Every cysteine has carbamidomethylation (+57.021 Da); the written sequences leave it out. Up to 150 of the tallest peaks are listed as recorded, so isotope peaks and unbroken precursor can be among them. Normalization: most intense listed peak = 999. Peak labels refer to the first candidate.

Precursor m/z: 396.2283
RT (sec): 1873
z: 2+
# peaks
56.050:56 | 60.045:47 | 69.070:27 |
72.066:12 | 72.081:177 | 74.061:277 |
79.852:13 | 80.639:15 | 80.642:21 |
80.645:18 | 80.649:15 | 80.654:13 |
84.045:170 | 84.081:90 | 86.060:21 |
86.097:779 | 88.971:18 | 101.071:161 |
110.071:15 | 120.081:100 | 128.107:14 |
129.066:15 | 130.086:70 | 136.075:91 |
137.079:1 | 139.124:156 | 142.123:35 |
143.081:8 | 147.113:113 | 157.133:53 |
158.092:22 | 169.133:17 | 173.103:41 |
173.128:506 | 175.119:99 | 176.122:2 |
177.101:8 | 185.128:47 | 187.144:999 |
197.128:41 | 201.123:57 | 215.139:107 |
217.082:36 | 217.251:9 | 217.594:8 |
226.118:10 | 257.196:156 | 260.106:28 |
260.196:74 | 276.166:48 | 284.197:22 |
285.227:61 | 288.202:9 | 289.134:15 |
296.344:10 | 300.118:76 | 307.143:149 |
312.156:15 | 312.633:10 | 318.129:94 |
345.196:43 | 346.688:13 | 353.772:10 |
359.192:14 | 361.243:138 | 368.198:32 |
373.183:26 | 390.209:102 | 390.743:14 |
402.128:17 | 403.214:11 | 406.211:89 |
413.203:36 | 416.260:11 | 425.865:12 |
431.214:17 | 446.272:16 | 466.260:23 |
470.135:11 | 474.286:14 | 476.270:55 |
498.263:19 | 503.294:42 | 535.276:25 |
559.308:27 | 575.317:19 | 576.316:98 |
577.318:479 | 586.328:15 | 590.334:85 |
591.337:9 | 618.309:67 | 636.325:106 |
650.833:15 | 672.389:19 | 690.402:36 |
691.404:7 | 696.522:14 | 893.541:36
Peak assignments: 147.113 [y1 +K] | 260.196 [y2 +L] | 361.243 [y3 +T] | 476.270 [y4 +D] | 577.318 [y5 +T] | 690.402 [y6 +L] | 215.139 [b2 +TL] | 431.214 [b4 +TD] | 130.086 [y1-NH3] | 559.308 [y5-H2O] | 672.389 [y6-H2O] | 197.128 [b2-H2O] | 413.203 [b4-H2O] | 74.061 [a1] | 187.144 [a2] | 217.082 [int TD] | 300.118 [int TDT-H2O] | 318.129 [int TDT] | 84.081 [immonium K-NH3] | 86.097 [immonium L/I] | 691.404 [y6 M+1]
Proposed peptide: TLTDTLK, probability 99%
Modified residues: none | Calculated monoisotopic mass: 790.4436 Da | Share of listed intensity explained: 50% | Observed mass: 790.442 Da | Stretches of unproven order: none

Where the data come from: Taxon: Schistosoma mansoni. Sample details: material: esophageal fragment of adult worm; time: adult, 45 days after mouse infection. The proteins were cleaved with trypsin. Data were collected on Q Exactive HF.